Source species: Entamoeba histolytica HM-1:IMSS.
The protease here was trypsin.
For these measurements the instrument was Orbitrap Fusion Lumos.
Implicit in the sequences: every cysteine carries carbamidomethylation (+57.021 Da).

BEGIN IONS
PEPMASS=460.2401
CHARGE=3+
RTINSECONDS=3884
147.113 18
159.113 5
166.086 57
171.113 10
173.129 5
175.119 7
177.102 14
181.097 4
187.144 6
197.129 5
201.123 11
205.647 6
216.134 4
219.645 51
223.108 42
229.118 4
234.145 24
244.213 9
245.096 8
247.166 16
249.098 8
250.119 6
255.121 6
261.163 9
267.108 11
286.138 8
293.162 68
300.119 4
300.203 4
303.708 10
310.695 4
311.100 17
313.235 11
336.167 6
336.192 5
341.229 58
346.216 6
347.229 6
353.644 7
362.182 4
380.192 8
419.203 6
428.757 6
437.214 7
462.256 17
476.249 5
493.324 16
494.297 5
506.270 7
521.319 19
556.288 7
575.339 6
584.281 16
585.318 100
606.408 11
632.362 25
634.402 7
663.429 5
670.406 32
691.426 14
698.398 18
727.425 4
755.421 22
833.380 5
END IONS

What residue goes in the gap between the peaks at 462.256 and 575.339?
Observed 113.083, residue mass 113.084, matched to leucine or isoleucine (L/I).

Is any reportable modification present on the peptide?
No modification to report.

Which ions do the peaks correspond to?
147.113 -> y1, 234.145 -> y2, 347.229 -> y3, 462.256 -> y4, 575.339 -> y5, 632.362 -> y6, 267.108 -> b2, 380.192 -> b3, 437.214 -> b4, 584.281 -> b5, 216.134 -> y2-H2O, 249.098 -> b2-H2O, 362.182 -> b3-H2O, 419.203 -> b4-H2O, 556.288 -> a5

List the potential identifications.
  EHLGFYGIDISK (99%)